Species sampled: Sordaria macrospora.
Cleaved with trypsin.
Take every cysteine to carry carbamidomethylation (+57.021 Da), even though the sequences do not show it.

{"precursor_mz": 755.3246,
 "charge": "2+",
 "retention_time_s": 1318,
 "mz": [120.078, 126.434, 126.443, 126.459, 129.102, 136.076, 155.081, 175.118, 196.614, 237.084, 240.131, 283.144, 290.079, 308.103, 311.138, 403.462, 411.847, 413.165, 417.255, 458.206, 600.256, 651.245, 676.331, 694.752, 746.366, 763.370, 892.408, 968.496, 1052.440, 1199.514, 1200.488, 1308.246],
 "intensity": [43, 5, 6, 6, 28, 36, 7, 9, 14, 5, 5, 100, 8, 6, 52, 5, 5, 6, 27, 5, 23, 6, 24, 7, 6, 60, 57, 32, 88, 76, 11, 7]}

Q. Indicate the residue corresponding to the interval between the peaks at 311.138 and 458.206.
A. The gap amounts to 147.068; the matching residue is phenylalanine (F) at residue mass 147.068.

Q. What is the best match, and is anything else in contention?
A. FYFCESGSDKNR
Estimated probability: 99%

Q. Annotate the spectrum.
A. y1 at 175.118 | y3 at 417.255 | y6 at 676.331 | y7 at 763.370 | y8 at 892.408 | y9 at 1052.440 | y10 at 1199.514 | y10 2+ at 600.256 | b2 at 311.138 | b3 at 458.206 | a2 at 283.144 | internal-CE at 290.079 | internal-FC at 308.103 | Imm-F at 120.078 | Imm-Y at 136.076

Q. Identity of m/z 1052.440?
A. m/z 1052.440 = y9; the last 9 residues (CESGSDKNR), charge 1+.